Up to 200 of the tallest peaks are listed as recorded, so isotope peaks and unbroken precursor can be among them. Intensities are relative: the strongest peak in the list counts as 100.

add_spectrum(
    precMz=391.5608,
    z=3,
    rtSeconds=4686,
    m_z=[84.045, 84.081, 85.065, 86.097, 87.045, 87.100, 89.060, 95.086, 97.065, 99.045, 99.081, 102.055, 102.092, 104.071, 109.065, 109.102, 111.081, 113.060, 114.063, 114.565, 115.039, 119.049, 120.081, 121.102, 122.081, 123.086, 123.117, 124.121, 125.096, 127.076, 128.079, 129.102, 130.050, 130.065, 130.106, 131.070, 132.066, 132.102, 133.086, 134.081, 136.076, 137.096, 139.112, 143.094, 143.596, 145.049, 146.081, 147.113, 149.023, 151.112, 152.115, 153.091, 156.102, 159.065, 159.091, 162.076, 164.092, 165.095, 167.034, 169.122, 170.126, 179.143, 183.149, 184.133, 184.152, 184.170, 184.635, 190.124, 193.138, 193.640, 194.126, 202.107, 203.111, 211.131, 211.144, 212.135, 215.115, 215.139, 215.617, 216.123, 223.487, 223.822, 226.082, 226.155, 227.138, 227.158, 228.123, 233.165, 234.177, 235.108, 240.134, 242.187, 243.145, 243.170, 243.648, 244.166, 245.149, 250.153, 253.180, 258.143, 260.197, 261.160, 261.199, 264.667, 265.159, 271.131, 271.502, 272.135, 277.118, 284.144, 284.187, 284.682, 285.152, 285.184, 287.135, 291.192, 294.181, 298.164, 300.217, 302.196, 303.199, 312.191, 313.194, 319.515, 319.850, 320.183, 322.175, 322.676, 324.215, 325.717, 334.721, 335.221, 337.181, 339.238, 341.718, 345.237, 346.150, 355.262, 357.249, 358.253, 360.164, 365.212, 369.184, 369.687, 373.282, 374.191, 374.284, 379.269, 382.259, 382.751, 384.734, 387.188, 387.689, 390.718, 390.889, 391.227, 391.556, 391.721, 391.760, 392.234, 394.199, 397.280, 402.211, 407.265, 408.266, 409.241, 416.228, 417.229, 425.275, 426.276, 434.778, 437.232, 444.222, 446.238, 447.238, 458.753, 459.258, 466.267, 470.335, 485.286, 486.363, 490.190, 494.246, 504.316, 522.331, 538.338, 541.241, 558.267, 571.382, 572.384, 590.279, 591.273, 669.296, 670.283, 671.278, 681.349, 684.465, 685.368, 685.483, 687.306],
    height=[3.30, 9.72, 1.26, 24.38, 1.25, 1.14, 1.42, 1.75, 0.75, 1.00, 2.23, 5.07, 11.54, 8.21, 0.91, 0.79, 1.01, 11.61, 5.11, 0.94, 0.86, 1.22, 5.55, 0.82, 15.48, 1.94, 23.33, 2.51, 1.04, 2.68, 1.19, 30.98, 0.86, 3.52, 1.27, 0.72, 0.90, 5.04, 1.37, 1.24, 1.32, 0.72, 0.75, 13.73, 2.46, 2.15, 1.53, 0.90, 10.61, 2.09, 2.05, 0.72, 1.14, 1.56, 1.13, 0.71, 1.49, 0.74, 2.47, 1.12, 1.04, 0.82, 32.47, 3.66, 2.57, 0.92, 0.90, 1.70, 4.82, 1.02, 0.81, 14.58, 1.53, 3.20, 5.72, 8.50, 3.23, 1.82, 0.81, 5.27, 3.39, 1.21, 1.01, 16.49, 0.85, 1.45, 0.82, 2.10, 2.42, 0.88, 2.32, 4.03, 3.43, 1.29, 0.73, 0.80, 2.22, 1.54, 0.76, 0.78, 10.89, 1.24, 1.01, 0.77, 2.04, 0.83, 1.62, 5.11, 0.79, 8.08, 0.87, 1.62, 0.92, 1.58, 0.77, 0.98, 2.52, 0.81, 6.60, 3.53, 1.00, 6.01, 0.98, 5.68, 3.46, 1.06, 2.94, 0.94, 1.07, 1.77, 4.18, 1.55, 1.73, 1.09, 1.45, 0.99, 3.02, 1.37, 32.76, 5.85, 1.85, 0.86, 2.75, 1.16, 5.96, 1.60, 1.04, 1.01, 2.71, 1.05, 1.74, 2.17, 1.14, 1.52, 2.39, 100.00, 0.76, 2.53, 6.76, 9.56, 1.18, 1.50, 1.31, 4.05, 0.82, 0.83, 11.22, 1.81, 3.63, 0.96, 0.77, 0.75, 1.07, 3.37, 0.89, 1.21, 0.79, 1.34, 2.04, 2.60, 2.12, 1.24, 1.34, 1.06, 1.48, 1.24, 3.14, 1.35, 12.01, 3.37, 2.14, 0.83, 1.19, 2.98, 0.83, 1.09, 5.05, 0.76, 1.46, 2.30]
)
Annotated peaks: 84.045 [imm E-18] | 84.081 [imm K-17] | 86.097 [imm L/I] | 87.100 [imm L/I M+1] | 102.055 [imm E] | 132.102 [y_1] | 159.091 [imm W] | 240.134 [b_2-18] | 242.187 [y_2-18] | 243.170 [y_2-17] | 258.143 [b_2] | 260.197 [y_2] | 261.199 [y_2 M+1] | 373.282 [y_3] | 374.284 [y_3 M+1] | 416.228 [a_3] | 417.229 [a_3 M+1] | 444.222 [b_3] | 486.363 [y_4] | 541.241 [b_4-17] | 558.267 [b_4] | 669.296 [b_5-18] | 670.283 [b_5-17] | 687.306 [b_5]
Match: KEWNELIKL
Chance of being right: 0.90
Formula: C55H89N13O15 | Measured neutral mass: 1171.661 Da | Stretches of unproven order: K1-E2

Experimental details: The sample was obtained from Homo sapiens. Conditions of this sample: strain: HMy2.C1R transfected with HLA-B*40:02; material: B lymphoblastoid cells; extract: HLA class I-bound peptides (W6/32 immunoaffinity, acid elution). There was no protease digestion in this experiment. Instrument and fragmentation method: Q Exactive, HCD.